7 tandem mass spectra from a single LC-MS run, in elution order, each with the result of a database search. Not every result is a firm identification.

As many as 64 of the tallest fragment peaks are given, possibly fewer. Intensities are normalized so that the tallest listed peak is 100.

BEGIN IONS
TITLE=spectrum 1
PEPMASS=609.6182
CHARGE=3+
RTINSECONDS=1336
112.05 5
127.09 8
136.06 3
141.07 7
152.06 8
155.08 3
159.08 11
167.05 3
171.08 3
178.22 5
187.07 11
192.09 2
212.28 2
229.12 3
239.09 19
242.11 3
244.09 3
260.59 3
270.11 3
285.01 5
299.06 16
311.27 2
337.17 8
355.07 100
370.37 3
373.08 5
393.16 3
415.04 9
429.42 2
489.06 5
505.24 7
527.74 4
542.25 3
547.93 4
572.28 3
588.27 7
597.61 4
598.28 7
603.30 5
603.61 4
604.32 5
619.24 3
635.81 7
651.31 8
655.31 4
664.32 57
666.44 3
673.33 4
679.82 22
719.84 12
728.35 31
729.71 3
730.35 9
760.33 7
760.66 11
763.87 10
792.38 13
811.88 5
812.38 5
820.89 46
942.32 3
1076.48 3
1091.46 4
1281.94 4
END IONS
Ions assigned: nothing assigned
Putative peptide: no peptide assigned

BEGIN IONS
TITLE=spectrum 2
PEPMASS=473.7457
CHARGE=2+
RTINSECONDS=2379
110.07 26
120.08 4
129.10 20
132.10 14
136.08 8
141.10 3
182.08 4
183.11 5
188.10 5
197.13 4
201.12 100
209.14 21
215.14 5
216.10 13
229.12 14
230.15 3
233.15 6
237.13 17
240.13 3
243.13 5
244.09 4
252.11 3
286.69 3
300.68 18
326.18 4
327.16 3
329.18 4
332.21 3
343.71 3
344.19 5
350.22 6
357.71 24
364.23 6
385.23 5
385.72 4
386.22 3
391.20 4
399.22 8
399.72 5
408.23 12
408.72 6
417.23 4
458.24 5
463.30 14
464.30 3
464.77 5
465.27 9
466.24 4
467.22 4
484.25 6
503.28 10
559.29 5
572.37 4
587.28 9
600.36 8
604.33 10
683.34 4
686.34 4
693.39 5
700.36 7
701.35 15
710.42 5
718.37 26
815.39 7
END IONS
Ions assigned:
ion	m/z
y1	132.10
y4	503.28
y5	604.33
y6	718.37
b2	229.12
b6	686.34
b7	815.39
y2-H2O	243.13
y6-H2O	700.36
y6-NH3	701.35
a2	201.12
int. NTK-H2O	326.18
int. LNT	329.18
int. NTK	344.19
int. NTKN	458.24
Putative peptide: DLNTKNEL
Confidence in the match: fairly confident
Formula: C39H67N11O16
Species: Homo sapiens
Residues whose order the peaks leave open: D1-L2, K5-N6

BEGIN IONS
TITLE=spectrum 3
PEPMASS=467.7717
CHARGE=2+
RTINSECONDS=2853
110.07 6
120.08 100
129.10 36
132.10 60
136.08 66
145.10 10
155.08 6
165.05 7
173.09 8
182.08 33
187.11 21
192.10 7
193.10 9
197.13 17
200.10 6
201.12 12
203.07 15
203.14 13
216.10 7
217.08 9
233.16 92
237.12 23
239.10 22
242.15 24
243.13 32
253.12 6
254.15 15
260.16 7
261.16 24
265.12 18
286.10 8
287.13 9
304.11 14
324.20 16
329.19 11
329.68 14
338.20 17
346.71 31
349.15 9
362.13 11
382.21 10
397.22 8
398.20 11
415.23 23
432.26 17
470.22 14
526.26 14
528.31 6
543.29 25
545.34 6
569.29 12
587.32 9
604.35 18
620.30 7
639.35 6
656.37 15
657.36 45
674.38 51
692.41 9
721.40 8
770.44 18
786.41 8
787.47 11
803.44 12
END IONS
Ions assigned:
ion	m/z
y1	132.10
y2	260.16
y6	674.38
y7	787.47
b2	261.16
b5	604.35
b6^2	338.20
b7	803.44
y2-H2O	242.15
y2-NH3	243.13
y6-H2O	656.37
y6-NH3	657.36
y7-NH3	770.44
b5-NH3	587.32
b6-H2O^2	329.19
b6-NH3^2	329.68
b7-NH3	786.41
a2	233.16
int. AQ	200.10
int. TN	216.10
int. TNA	287.13
int. KTNA	415.23
imm. F	120.08
Putative peptide: FLKTNAQL
Confidence in the match: fairly confident
Formula: C43H71N11O12
Species: Homo sapiens
Residues whose order the peaks leave open: K3-N5

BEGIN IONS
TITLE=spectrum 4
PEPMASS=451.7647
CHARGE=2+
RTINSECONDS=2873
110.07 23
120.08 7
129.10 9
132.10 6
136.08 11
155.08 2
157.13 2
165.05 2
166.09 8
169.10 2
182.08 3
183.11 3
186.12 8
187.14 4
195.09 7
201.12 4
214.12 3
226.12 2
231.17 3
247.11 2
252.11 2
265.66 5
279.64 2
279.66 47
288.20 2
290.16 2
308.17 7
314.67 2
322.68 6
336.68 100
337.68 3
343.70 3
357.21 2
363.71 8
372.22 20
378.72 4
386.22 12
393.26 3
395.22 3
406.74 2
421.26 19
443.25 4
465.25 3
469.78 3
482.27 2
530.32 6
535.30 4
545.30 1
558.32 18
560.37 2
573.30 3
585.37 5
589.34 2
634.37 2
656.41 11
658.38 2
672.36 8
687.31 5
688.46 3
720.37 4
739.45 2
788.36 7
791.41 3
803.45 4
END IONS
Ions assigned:
ion	m/z
y1	132.10
y2	231.17
y4	482.27
b2	195.09
b3	308.17
b4	421.26
b5	558.32
b5^2	279.66
b6	672.36
b6^2	336.68
b7^2	386.22
y4-NH3	465.25
b3-H2O	290.16
a4	393.26
a5	530.32
parent-NH3^2	443.25
int. NV-CO	186.12
int. NV	214.12
int. HN	252.11
imm. H	110.07
Putative peptide: HGLIHNVL
Confidence in the match: fairly confident
Formula: C41H67N13O10
Species: Homo sapiens
Residues whose order the peaks leave open: H1-G2

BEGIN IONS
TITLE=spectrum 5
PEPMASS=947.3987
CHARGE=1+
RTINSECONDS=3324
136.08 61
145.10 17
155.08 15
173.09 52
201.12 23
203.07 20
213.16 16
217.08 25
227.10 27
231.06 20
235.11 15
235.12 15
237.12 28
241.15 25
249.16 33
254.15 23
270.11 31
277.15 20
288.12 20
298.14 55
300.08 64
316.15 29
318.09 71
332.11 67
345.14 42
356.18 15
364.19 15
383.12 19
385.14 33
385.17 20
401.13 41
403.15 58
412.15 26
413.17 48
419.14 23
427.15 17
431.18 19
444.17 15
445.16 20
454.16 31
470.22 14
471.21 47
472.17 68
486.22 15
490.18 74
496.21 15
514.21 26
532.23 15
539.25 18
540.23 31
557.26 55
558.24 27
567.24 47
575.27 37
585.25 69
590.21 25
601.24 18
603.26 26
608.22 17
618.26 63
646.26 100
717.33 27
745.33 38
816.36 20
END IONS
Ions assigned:
ion	m/z
y2	345.14
b2	173.09
b3	288.12
b4	403.15
b5	490.18
b6	603.26
b4-H2O	385.14
b5-H2O	472.17
b6-H2O	585.25
a2	145.10
a6	575.27
int. DSL-H2O	298.14
int. DDS-H2O	300.08
int. DSL	316.15
int. DDS	318.09
int. TDD	332.11
int. SLY	364.19
int. TDDS	419.14
int. DDSL	431.18
imm. Y	136.08
Putative peptide: ATDDSLYY
Confidence in the match: fairly confident
Formula: C42H58N8O17
Species: Homo sapiens
Residues whose order the peaks leave open: A1-T2

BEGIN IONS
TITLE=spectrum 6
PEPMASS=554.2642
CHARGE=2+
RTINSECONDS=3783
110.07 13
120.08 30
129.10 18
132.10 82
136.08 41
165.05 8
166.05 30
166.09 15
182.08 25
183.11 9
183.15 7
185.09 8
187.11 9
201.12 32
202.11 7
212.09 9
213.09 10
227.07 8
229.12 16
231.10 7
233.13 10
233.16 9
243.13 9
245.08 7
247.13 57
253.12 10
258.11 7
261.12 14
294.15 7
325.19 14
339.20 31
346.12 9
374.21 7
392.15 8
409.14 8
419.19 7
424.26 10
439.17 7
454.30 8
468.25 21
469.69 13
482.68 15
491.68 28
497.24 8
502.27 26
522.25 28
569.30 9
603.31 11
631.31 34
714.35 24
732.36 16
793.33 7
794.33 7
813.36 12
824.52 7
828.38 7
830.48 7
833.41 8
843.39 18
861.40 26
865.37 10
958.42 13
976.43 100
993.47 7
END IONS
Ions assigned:
ion	m/z
y1	132.10
y2	247.13
b5	603.31
b6	732.36
b7	861.40
b8	976.43
y2-H2O	229.12
b6-H2O	714.35
b7-H2O	843.39
b8-H2O	958.42
a7	833.41
imm. F	120.08
Putative peptide: NFLVEEEDL
Confidence in the match: fairly confident
Formula: C49H74N10O19
Species: Homo sapiens
Residues whose order the peaks leave open: N1-E5

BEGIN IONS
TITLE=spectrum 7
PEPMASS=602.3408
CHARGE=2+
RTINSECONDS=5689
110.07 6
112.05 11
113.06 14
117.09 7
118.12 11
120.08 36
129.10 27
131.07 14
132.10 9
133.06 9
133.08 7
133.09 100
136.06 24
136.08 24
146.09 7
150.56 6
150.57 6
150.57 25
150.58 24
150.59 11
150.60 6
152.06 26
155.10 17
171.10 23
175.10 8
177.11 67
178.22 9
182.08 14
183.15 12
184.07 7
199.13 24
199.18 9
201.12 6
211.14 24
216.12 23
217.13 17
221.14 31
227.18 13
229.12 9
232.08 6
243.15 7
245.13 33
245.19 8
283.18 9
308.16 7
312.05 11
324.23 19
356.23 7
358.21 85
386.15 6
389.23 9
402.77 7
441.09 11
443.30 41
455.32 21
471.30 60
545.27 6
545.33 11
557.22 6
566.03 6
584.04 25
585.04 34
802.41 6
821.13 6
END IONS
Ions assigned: nothing assigned
Putative peptide: unknown

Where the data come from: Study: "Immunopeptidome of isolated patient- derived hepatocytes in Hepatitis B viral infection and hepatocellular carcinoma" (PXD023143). organism=Homo sapiens. Sample conditions: extract: HLA-I bound peptides (immunoprecipitation). No protease digestion was performed before the peptides were measured. Spectra were acquired by HCD fragmentation; the instrument was Orbitrap Fusion Lumos.